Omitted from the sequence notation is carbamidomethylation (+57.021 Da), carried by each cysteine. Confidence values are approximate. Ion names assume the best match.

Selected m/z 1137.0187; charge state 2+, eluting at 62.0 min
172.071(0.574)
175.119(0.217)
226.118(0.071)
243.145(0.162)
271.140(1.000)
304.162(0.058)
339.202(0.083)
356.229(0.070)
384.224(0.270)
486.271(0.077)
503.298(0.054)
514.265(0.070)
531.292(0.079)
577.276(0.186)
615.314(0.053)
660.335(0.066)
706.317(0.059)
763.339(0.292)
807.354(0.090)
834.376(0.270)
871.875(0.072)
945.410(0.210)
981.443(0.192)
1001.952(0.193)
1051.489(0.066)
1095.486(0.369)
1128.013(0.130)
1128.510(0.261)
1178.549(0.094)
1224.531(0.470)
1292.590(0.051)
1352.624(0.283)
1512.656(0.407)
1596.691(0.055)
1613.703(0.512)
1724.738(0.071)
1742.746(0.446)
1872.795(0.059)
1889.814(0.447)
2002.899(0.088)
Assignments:
mz,ion
175.119,y1 +R
304.162,y2 +E
577.276,y4 +CL
706.317,y5 +E
763.339,y6 +G
834.376,y7 +A
981.443,y8 +F
1095.486,y9 +N
1224.531,y10 +E
1352.624,y11 +K
1512.656,y12 +C
1613.703,y13 +T
807.354,y13++
1742.746,y14 +E
871.875,y14++
1889.814,y15 +F
945.410,y15++
2002.899,y16 +L
1001.952,y16++
1051.489,y17++ +V
172.071,b2 +GN
271.140,b3 +V
384.224,b4 +L
531.292,b5 +F
660.335,b6 +E
1178.549,b10
1292.590,b11 +N
1724.738,y14-H2O
1872.795,y15-NH3
514.265,b5-NH3
243.145,a3
356.229,a4
503.298,a5
1128.013,precursor-H2O++
1128.510,precursor-NH3++
Rank 1: GNVLFETCKENFAGECLER (0.99)
Modified residues: only the fixed ones
Elemental formula: C96H149N27O33S2
Calculated monoisotopic mass: 2272.0253 Da
Error: -1.1 ppm
Bond coverage: 16 of 18
From protein: Type A flavoprotein, putative (EHI_096710, B1N2F9)
Position in protein: 45-63
Taxon: Entamoeba histolytica
Stretches of unproven order: G1-N2, C16-L17

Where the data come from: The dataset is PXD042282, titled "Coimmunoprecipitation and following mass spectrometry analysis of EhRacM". organism=Entamoeba histolytica HM-1:IMSS. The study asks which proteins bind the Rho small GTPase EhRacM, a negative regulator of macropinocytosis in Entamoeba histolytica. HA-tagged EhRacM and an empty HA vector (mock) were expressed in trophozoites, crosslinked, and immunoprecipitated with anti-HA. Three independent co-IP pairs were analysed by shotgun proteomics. Sample conditions: strain: HM-1:IMSS; material: trophozoites; genotype: empty vector (pEhEx-HA mock); treatment: DSP crosslinking; medium: BIS medium; extract: anti-HA co-immunoprecipitation eluate. Cleaved with trypsin. The instrument used was Orbitrap Fusion Lumos.